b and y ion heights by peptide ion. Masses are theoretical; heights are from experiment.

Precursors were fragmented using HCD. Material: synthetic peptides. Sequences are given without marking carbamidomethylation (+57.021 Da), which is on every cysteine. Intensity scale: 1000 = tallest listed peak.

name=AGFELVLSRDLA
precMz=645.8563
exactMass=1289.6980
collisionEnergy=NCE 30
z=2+
mz	intensity	Annotation
129.066	20	b2
203.139	40	y2
276.134	210	b3
405.177	300	b4
474.267	130	y4
518.261	280	b5
544.790	80	b10^2
561.299	550	y5
617.329	170	b6
674.383	1000	y6
773.452	920	y7
886.536	570	y8
973.547	60	b9
1015.578	210	y9
1088.573	200	b10
1219.668	20	y11

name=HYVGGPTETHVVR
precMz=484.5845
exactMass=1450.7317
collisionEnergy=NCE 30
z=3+
mz	intensity	Annotation
175.119	480	y1
255.661	300	y4^2
274.187	200	y2
301.130	770	b2
306.150	40	b6^2
306.185	360	y5^2
356.674	50	b7^2
370.706	40	y6^2
373.256	460	y3
400.198	160	b3
421.230	30	y7^2
457.219	40	b4
469.756	440	y8^2
498.267	370	y9^2
510.315	480	y4
514.241	490	b5
526.778	710	y10^2
576.312	1000	y11^2
611.362	490	y5
657.844	200	y12^2
712.341	120	b7
740.405	240	y6
841.453	140	y7
938.505	70	y8
942.432	90	b9
995.527	30	y9
1052.548	200	y10

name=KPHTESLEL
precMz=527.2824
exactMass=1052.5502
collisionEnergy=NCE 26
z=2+
mz	intensity	Annotation
132.102	390	y1
226.155	240	b2
261.145	130	y2
340.672	30	b6^2
363.214	50	b3
397.214	210	b7^2
461.261	10	y4
461.735	1000	b8^2
464.262	20	b4
593.304	50	b5
680.336	160	b6
691.351	20	y6
793.420	680	b7
828.410	130	y7
922.463	680	b8
925.463	20	y8